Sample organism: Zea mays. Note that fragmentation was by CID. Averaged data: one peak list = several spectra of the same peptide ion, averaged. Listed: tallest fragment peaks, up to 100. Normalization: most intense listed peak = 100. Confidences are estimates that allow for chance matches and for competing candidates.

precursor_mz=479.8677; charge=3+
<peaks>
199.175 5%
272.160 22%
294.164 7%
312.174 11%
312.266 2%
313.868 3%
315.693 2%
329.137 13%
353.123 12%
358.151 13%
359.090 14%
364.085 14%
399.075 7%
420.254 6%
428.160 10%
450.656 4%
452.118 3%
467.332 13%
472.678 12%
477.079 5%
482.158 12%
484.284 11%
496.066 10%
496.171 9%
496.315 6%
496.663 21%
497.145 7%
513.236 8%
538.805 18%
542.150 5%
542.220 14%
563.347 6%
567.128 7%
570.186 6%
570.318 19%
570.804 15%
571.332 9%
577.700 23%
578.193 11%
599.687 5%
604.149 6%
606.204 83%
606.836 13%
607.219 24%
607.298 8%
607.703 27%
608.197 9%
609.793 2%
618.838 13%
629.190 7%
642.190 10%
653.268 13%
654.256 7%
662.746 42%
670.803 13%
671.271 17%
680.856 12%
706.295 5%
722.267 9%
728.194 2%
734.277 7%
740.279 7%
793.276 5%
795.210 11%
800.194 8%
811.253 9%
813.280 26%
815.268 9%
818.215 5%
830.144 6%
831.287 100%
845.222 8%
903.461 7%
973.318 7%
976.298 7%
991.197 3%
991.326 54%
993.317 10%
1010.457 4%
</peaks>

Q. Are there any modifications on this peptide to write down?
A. Modified: yes (carbamidomethylation on C5 and carbamidomethylation on C6).

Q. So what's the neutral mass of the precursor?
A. 1436.581 Da; that is (m/z − 1.00728) times 3.

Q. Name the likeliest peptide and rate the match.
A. LIGYC(cam)C(cam)EDDHR, probability 99%

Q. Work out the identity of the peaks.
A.
  199.175 a2+
  294.164 y2-H2O+
  312.174 y2+
  496.171 y7++
  542.220 y4+
  577.700 y8++
  578.193 y8++ isotope
  606.204 y9++
  607.298 b5+
  653.268 y5-H2O+
  654.256 y5-NH3+
  662.746 y10++
  671.271 y5+
  813.280 y6-H2O+
  831.287 y6+
  973.318 y7-H2O+
  991.326 y7+

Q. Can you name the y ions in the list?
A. y2, y4, y5, y6, y7, y8, y9 and y10.

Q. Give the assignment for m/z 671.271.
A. The ion observed at m/z 671.271 is y5+. It represents the last 5 residues (EDDHR), charge 1+.

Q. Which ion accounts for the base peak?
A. m/z 831.287 corresponds to y6+, i.e. the last 6 residues (CEDDHR), charge 1+.

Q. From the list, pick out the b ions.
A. b5.